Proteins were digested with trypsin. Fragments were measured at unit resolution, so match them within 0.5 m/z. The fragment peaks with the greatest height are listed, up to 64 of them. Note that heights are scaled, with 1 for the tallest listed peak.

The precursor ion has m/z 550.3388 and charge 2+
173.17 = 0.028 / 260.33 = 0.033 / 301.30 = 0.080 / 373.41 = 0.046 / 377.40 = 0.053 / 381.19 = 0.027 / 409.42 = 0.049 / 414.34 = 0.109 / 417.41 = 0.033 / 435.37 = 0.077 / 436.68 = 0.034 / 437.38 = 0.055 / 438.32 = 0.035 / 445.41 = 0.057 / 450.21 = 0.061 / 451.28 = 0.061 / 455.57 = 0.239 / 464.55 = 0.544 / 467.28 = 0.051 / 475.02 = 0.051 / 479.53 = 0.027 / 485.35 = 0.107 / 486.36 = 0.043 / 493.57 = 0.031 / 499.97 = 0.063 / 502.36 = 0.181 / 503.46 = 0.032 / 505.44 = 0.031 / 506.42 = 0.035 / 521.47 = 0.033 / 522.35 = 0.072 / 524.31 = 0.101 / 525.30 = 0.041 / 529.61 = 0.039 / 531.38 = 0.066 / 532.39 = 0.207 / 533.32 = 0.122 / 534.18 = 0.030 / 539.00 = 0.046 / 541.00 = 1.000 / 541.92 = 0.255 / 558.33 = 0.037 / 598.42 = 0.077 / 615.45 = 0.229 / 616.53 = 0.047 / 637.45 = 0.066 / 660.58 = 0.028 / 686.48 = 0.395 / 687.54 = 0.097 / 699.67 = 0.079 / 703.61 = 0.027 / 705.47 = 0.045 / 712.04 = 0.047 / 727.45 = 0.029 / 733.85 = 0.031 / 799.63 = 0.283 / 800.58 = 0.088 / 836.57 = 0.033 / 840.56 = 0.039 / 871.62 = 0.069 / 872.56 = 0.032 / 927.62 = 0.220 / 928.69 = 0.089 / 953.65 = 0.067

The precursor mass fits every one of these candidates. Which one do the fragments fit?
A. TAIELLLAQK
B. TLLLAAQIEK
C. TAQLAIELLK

Option: C; peptide: TAQLAIELLK.

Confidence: high, 99%
Marked peaks:
173.17: b2
260.33: y2
301.30: b3
373.41: y3
414.34: b4
455.57: y8-18^2+
464.55: y8^2+
467.28: b5-18
485.35: b5
486.36: b5 isotope
502.36: y4
503.46: y4 isotope
541.00: parent-18^2+
615.45: y5
616.53: y5 isotope
686.48: y6
687.54: y6 isotope
727.45: b7
799.63: y7
800.58: y7 isotope
840.56: b8
927.62: y8
928.69: y8 isotope
953.65: b9